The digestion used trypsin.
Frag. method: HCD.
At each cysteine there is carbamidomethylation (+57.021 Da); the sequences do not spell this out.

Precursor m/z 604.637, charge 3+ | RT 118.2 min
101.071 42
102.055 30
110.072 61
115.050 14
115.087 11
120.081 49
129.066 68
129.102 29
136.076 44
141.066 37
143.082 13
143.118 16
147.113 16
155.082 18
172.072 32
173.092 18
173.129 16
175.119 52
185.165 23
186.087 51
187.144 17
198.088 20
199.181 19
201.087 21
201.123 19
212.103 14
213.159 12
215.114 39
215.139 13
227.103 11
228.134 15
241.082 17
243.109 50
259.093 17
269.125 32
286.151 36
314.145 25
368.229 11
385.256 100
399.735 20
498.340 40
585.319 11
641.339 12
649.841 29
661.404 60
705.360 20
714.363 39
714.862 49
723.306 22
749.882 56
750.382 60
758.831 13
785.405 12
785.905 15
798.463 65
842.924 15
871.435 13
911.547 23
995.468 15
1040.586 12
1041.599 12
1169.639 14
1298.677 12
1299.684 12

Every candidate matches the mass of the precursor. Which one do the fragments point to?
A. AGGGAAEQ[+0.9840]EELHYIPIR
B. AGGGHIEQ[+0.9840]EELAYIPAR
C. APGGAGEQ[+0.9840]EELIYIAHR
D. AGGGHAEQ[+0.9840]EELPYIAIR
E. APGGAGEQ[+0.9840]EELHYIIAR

A, sequence AGGGAAEQ[+0.9840]EELHYIPIR.

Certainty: 0.99
Explained peaks: {"y1": 175.12, "y3": 385.26, "y4": 498.34, "y5": 661.40, "y6": 798.46, "y6^2": 399.74, "y7": 911.55, "y8": 1040.59, "y9": 1169.64, "y9^2": 585.32, "y10": 1298.68, "y10^2": 649.84, "y11^2": 714.36, "y12^2": 749.88, "y13^2": 785.41, "b2": 129.07, "b3": 186.09, "b4": 243.11, "b5": 314.15, "y3-17": 368.23, "y11-18^2": 705.36, "a2": 101.07, "a4": 215.11, "a5": 286.15, "internal GG": 115.05, "internal AA-28": 115.09, "internal AA": 143.08, "internal GGG": 172.07, "internal AE-28": 173.09, "internal AE": 201.09, "internal EQ[+0.9840]-18": 241.08, "internal EQ[+0.9840]": 259.09, "imm. E": 102.06, "imm. H": 110.07, "imm. Y": 136.08, "y11^2+i": 714.86, "y12^2+i": 750.38, "y13^2+i": 785.91, "y10+i": 1299.68}